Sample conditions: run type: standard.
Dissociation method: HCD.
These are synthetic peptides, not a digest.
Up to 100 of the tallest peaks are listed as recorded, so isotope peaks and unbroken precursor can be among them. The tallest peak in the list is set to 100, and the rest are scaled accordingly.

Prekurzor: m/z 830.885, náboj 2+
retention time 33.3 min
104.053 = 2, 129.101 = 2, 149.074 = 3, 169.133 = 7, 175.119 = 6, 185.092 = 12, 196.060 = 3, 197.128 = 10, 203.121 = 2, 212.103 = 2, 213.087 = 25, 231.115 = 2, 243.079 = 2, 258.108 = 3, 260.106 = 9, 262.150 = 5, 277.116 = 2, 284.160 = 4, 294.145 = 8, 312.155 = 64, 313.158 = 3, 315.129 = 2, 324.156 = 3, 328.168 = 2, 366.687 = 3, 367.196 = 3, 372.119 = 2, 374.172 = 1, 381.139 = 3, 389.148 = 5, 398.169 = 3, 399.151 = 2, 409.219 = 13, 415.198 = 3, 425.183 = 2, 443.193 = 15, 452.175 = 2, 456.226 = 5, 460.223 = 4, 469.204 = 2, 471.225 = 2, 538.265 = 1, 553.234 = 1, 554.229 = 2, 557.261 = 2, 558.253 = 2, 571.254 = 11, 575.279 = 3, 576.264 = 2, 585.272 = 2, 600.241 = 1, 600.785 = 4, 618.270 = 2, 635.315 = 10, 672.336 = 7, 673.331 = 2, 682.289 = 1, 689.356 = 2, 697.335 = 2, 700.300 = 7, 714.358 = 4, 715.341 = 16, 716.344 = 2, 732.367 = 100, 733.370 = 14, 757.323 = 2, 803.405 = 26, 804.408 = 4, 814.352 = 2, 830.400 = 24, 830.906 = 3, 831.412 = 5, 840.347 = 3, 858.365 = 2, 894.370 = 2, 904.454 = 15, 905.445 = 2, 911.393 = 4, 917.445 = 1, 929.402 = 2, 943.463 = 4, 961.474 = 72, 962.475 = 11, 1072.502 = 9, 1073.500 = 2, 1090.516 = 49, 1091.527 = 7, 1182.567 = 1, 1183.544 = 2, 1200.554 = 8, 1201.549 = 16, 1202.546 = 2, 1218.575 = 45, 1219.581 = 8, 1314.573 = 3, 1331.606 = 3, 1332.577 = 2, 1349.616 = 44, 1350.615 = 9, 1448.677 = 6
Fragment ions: 175.12 -> y1+, 262.15 -> y2+, 409.22 -> y3+, 538.27 -> y4+, 635.32 -> y5+, 732.37 -> y6+, 803.41 -> y7+, 904.45 -> y8+, 961.47 -> y9+, 1090.52 -> y10+, 1218.58 -> y11+, 1349.62 -> y12+, 1448.68 -> y13+, 213.09 -> b2+, 312.16 -> b3+, 443.19 -> b4+, 571.25 -> b5+, 700.30 -> b6+, 757.32 -> b7+, 858.37 -> b8+, 929.40 -> b9+, 714.36 -> y6-H2O+, 715.34 -> y6-NH3+, 943.46 -> y9-H2O+, 1072.50 -> y10-H2O+, 1200.55 -> y11-H2O+, 1201.55 -> y11-NH3+, 600.79 -> y11-H2O++, 1331.61 -> y12-H2O+, 1332.58 -> y12-NH3+, 294.15 -> b3-H2O+, 425.18 -> b4-H2O+, 554.23 -> b5-NH3+, 682.29 -> b6-H2O+, 840.35 -> b8-H2O+, 911.39 -> b9-H2O+, 185.09 -> a2+, 284.16 -> a3+, 415.20 -> a4+, 169.13 -> PV-CO internal, 197.13 -> PV internal, 203.12 -> VM-CO internal, 231.12 -> VM internal, 258.11 -> QE internal, 260.11 -> MQ internal, 277.12 -> EF internal, 315.13 -> QEG internal, 324.16 -> PPE internal, 328.17 -> PVM internal, 367.20 -> TAPP internal, 374.17 -> PEF internal, 389.15 -> MQE internal, 456.23 -> PVMQ internal, 471.23 -> PPEF internal, 558.25 -> PPEFS internal, 585.27 -> PVMQE internal, 104.05 -> immonium M, 313.16 -> b3+ isotope, 716.34 -> y6-NH3+ isotope, 733.37 -> y6+ isotope, 804.41 -> y7+ isotope, 962.48 -> y9+ isotope, 1073.50 -> y10-H2O+ isotope, 1091.53 -> y10+ isotope, 1202.55 -> y11-NH3+ isotope, 1219.58 -> y11+ isotope, 1350.62 -> y12+ isotope
Plausible peptides: {"DPVMQEGTAPPEFSR": 0.99}
PTMs: none
Calculated mass: 1659.7563 Da
Intensity explained: 88%
Measured neutral mass: 1659.755 Da
Order not shown by the fragments: D1-P2